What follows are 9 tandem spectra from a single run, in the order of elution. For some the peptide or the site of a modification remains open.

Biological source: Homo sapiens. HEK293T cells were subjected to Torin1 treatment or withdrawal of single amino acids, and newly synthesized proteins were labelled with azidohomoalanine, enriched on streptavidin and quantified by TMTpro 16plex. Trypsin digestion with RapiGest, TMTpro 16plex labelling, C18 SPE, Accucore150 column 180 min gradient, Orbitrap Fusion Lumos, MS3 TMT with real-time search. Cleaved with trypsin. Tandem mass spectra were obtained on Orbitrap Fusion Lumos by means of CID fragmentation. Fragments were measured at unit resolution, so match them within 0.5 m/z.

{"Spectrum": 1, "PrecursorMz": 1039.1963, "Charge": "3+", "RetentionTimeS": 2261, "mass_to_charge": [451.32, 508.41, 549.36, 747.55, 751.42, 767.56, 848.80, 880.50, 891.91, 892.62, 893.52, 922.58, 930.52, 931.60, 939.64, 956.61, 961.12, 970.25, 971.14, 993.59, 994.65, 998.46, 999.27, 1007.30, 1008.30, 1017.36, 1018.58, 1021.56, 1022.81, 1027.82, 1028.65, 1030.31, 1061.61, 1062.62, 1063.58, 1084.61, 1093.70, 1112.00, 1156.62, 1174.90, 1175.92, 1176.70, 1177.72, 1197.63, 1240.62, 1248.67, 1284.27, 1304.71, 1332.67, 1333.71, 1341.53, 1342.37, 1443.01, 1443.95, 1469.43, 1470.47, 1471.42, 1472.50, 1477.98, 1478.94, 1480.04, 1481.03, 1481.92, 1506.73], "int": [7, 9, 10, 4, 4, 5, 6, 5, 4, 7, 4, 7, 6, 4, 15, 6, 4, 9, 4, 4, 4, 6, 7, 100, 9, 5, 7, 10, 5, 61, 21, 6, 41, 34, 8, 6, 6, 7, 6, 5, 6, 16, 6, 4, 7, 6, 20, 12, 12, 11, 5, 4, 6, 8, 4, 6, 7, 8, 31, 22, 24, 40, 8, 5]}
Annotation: no ion series assigned
Likeliest peptide: not identified

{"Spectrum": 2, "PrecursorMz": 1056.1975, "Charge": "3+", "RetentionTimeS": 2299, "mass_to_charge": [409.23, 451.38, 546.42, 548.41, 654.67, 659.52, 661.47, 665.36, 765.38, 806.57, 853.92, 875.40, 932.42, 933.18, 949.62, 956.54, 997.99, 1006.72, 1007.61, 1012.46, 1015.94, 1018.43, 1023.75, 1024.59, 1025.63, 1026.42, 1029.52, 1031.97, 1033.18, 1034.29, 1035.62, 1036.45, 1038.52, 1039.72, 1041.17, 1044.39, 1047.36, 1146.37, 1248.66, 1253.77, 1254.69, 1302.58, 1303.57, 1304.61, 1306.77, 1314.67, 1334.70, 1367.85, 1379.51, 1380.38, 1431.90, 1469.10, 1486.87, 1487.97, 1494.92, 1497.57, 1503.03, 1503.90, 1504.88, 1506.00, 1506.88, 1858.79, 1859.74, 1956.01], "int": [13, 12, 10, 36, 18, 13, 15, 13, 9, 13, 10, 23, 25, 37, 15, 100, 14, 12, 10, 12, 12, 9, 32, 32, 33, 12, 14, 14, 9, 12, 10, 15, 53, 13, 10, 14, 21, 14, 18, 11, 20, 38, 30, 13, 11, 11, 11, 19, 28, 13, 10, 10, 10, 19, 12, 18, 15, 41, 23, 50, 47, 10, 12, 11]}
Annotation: 409.23 -> y3, 1302.58 -> y11, 1146.37 -> y17 2+, 1254.69 -> y19 2+, 1367.85 -> y21 2+, 546.42 -> b2, 659.52 -> b3, 654.67 -> b6 2+, 933.18 -> b11 2+, 1018.43 -> b13 2+, 1248.66 -> b17 2+, 1379.51 -> b19 2+, 1012.46 -> y8-H2O, 1487.97 -> b21-H2O 2+, 875.40 -> b5 or b10 2+, 1303.57 -> y11 13C
Likeliest peptide: (tmtpro)-QLISEK(tmtpro)PSQ(deam)EDGNTTEEFDSFR
Match confidence: 0.45
Runners-up: (tmtpro)-QLISEK(tmtpro)PSQEDGN(deam)TTEEFDSFR 0.25; (tmtpro)-QLISEK(tmtpro)PSQEDGNTTEEFDSFR selected as M+1 0.05

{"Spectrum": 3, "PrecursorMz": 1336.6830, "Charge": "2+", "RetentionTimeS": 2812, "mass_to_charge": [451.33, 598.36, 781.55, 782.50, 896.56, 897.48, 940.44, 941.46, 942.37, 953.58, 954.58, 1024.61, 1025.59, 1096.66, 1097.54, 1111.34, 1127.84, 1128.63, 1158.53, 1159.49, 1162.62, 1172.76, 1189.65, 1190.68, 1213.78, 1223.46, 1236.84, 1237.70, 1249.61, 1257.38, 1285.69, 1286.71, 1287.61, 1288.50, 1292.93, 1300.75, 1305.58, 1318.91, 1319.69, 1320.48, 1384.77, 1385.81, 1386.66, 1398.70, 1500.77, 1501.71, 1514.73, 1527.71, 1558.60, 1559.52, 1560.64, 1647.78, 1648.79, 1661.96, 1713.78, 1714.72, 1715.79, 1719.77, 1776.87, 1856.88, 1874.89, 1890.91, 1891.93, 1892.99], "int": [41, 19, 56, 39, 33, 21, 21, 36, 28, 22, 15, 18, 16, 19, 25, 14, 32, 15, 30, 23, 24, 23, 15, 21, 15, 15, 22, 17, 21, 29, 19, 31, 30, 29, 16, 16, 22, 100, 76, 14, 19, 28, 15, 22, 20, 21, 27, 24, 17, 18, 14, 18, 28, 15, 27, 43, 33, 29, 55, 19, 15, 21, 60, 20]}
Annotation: 451.33 -> y1, 781.55 -> y4, 896.56 -> y5, 1158.53 -> y7, 1386.66 -> y9, 1501.71 -> y10, 1648.79 -> y11, 1719.77 -> y12, 1856.88 -> y13, 1127.84 -> y17 2+, 953.58 -> b6, 1024.61 -> b7, 1286.71 -> b9, 1385.81 -> b10, 1514.73 -> b11, 1661.96 -> b12, 1776.87 -> b13, 1891.93 -> b14, 1874.89 -> b14-NH3, 897.48 -> y5 13C, 954.58 -> b6 13C, 1159.49 -> y7 13C, 1892.99 -> b14 13C
Likeliest peptide: (tmtpro)-ILNNGHAFN(deam)VEFDDSQDK(tmtpro)
Match confidence: 0.60
Runners-up: (tmtpro)-ILNN(deam)GHAFNVEFDDSQDK(tmtpro) 0.25

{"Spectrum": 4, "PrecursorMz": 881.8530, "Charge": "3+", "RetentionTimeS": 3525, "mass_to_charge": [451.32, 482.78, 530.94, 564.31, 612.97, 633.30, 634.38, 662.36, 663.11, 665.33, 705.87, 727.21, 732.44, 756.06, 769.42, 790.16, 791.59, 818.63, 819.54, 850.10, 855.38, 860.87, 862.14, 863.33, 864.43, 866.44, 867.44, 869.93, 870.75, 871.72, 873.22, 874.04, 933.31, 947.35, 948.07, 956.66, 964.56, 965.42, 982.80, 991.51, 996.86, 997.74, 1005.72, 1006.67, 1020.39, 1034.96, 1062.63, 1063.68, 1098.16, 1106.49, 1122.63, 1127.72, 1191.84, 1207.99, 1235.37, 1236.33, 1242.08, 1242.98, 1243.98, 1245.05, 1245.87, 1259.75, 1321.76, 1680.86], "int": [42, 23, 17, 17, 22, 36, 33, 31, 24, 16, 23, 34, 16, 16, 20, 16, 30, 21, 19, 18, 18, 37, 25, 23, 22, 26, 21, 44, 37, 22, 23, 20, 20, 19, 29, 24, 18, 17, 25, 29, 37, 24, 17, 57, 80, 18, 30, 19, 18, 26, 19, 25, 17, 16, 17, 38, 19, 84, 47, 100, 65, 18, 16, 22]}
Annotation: 1005.72 -> y8, 1062.63 -> y9, 1191.84 -> y10, 1106.49 -> y16 2+, 964.56 -> b3, 482.78 -> b3 2+, 612.97 -> b5 2+, 662.36 -> b6 2+, 727.21 -> b7 2+, 791.59 -> b8 2+, 1122.63 -> b14 2+, 1235.37 -> b16 2+, 1063.68 -> y9 13C
Likeliest peptide: (tmtpro)-QVK(tmtpro)PYVEEGLH(ox)PQIIIR
Match confidence: 0.65

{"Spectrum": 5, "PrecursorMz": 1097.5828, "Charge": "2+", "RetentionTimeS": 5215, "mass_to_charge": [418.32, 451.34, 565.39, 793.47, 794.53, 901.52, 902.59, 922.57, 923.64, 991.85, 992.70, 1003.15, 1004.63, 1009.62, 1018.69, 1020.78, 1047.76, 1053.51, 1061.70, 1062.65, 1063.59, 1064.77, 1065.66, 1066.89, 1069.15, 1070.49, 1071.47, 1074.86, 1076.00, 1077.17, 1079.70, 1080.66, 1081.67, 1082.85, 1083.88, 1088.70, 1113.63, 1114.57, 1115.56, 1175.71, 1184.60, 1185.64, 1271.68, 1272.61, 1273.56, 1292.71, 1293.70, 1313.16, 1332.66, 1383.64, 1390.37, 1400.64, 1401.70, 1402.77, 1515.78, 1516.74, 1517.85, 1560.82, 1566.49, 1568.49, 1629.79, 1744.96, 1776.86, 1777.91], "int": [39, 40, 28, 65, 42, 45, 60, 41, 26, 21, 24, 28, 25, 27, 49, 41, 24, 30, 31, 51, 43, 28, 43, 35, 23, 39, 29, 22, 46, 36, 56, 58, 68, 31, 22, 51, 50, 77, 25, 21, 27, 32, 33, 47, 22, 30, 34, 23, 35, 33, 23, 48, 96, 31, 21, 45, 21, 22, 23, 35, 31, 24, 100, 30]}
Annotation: 902.59 -> y8, 1114.57 -> y10, 1185.64 -> y11, 1272.61 -> y12, 1401.70 -> y13, 1516.74 -> y14, 1629.79 -> y15, 1776.86 -> y16, 418.32 -> b1, 565.39 -> b2, 793.47 -> b4, 922.57 -> b5, 1009.62 -> b6, 1080.66 -> b7, 1292.71 -> b9, 1062.65 -> b7-H2O, 1088.70 -> prec-H2O 2+, 794.53 -> b4 13C, 923.64 -> b5 13C, 1063.59 -> b7-H2O 13C, 1115.56 -> y10 13C, 1273.56 -> y12 13C, 1402.77 -> y13 13C, 1517.85 -> y14 13C, 1777.91 -> y16 13C
Likeliest peptide: (tmtpro)-IFLDESAPDN(deam)VLEVTAR
Match confidence: 0.55

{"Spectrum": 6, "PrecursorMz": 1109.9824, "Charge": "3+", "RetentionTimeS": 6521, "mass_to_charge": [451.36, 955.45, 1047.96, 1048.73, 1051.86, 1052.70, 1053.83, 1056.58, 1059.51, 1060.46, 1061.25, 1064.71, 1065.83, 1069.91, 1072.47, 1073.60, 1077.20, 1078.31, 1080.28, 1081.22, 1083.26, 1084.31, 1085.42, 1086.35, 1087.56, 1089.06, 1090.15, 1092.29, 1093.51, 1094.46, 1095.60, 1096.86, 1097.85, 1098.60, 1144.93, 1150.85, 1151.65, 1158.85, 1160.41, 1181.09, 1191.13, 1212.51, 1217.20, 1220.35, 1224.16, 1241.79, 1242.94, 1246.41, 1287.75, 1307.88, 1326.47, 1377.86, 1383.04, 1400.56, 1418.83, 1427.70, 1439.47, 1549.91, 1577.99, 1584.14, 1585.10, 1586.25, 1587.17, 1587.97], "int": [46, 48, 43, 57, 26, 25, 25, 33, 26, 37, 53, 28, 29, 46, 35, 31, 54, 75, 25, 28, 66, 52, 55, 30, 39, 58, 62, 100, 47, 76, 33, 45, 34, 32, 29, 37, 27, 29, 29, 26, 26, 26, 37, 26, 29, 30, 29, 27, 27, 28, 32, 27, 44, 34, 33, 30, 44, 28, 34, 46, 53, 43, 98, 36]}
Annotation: 451.36 -> y1, 1064.71 -> y7, 1418.83 -> y11, 1241.79 -> b9, 955.45 -> b16 2+, 1047.96 -> b18 2+, 1326.47 -> b24 2+, 1383.04 -> b25 2+, 1439.47 -> b26 2+, 1242.94 -> b9 13C
Likeliest peptide: (tmtpro)-EVANAVVR(cit)PLGQVLGTPSVAGSENLLK(tmtpro)
Match confidence: 0.20
Runners-up: (tmtpro)-EVAN(deam)AVVRPLGQVLGTPSVAGSENLLK(tmtpro) 0.10
Too few site-determining ions to place the modification firmly.

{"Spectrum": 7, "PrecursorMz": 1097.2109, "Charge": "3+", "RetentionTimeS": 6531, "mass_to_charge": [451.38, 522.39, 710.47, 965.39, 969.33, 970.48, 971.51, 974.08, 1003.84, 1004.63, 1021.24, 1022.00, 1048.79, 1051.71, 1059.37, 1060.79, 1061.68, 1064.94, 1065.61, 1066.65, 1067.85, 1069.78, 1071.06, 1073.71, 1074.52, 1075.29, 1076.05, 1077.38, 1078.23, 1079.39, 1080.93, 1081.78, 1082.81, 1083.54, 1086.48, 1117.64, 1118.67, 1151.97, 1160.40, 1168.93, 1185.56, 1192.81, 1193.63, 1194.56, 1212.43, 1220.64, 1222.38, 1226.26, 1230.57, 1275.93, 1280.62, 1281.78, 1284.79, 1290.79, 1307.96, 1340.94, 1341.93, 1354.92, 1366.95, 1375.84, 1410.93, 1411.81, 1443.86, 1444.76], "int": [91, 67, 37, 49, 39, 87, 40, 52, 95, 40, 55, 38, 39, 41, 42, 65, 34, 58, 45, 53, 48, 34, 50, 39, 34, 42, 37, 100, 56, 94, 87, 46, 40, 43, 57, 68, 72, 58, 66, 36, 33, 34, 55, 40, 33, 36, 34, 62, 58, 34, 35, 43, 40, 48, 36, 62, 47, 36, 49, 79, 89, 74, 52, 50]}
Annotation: 451.38 -> y1, 522.39 -> y2, 710.47 -> y4, 970.48 -> y6, 1117.64 -> y7, 1230.57 -> y8, 1048.79 -> y16 2+, 1065.61 -> b7, 1193.63 -> b8, 1280.62 -> b9, 1086.48 -> b17 2+, 1160.40 -> b18 2+, 1340.94 -> b21 2+, 971.51 -> y6 13C, 1194.56 -> b8 13C
Likeliest peptide: (tmtpro)-AVDFQEAQSYADDNSLLFMETSAK(tmtpro) selected as M+1
Match confidence: 0.50
Runners-up: (tmtpro)-AVDFQEAQSYADDN(deam)SLLFMETSAK(tmtpro) 0.15; (tmtpro)-AVDFQEAQ(deam)SYADDNSLLFMETSAK(tmtpro) 0.10; (tmtpro)-AVDFQ(deam)EAQSYADDNSLLFMETSAK(tmtpro) 0.10

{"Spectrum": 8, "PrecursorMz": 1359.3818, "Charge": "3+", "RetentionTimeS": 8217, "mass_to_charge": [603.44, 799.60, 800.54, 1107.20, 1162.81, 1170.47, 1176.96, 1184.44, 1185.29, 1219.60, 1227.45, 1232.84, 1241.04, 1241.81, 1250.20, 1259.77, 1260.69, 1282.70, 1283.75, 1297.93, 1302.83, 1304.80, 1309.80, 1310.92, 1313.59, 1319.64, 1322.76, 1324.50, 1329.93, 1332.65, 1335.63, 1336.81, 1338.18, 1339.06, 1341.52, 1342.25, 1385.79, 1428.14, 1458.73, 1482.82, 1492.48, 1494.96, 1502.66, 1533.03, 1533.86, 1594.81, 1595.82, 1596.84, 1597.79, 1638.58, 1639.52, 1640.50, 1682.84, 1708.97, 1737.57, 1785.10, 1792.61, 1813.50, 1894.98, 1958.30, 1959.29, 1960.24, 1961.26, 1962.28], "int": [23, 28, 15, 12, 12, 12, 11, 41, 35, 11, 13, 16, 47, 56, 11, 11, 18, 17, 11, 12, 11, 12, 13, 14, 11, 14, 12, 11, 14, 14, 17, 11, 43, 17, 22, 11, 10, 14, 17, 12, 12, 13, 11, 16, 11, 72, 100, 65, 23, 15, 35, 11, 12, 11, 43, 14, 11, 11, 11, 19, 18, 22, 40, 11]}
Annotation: 603.44 -> y10 2+, 1304.80 -> y11, 1232.84 -> y22 2+, 1639.52 -> y29 2+, 799.60 -> b4, 1309.80 -> b8-H2O, 1594.81 -> b11-H2O, 1595.82 -> b11-NH3, 1682.84 -> b12-NH3, 800.54 -> b4 13C, 1596.84 -> b11-NH3 13C
Likeliest peptide: (tmtpro)-QLPRFSMYALTSLDPASEPISYVNFTIAERAQR
Match confidence: 0.25
Runners-up: (tmtpro)-GLQPVPDEEVIELYGGTQHIPLYQ(deam)MSGFYGK(tmtpro) selected as M+1 0.10; (tmtpro)-GLQPVPDEEVIELYGGTQHIPLYQMSGFYGK(tmtpro) selected as M+2 0.05

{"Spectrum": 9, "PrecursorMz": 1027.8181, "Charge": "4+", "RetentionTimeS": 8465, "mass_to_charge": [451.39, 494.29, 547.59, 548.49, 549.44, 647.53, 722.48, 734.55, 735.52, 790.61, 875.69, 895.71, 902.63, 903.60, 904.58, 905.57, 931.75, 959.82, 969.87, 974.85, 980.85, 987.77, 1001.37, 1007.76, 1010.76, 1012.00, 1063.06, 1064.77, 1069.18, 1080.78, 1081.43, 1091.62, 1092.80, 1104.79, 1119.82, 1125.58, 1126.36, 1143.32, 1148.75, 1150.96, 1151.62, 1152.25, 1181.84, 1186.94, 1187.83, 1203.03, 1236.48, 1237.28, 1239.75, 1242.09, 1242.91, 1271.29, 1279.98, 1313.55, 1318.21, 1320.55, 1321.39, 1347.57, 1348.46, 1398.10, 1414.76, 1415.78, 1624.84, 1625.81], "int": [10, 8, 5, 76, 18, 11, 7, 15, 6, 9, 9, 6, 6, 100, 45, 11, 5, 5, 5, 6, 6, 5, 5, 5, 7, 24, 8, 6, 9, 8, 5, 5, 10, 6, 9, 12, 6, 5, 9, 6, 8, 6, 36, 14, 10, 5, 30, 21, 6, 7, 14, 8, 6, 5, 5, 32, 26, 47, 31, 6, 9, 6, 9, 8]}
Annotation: 451.39 -> y1, 548.49 -> y2, 647.53 -> y3, 734.55 -> y4, 1001.37 -> y17 2+, 1347.57 -> y24 2+, 1398.10 -> y25 2+, 790.61 -> b5, 903.60 -> b6, 1414.76 -> b11, 1624.84 -> b13, 1010.76 -> b17 2+, 875.69 -> a6, 549.44 -> y2 13C, 735.52 -> y4 13C, 1415.78 -> b11 13C, 1625.81 -> b13 13C
Likeliest peptide: (tmtpro)-GGEELLPPESTPIPANLSQNLEAAAATQVAVSVPK(tmtpro) selected as M+1
Match confidence: 0.60
Runners-up: (tmtpro)-GGEELLPPESTPIPANLSQN(deam)LEAAAATQVAVSVPK(tmtpro) 0.10; (tmtpro)-GGEELLPPESTPIPANLSQNLEAAAATQ(deam)VAVSVPK(tmtpro) 0.05; (tmtpro)-GGEELLPPESTPIPAN(deam)LSQNLEAAAATQVAVSVPK(tmtpro) 0.05